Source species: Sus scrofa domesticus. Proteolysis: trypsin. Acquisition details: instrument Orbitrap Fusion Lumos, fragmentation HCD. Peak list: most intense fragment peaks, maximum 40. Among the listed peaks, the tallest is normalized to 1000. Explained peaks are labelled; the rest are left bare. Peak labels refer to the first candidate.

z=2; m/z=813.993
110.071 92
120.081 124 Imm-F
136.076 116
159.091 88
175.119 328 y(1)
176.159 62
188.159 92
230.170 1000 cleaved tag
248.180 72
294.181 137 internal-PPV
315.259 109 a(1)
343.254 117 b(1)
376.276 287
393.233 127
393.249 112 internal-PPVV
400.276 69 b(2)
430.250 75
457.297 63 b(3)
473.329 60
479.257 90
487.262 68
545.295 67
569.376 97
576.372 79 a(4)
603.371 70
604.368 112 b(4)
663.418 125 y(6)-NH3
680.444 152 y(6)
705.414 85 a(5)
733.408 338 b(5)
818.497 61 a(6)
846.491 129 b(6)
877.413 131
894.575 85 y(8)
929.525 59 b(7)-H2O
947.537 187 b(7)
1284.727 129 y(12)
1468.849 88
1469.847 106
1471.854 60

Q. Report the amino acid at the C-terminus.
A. R, that is, arginine.

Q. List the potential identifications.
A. (+229.16)-LGGFEITPPVVLR 0.99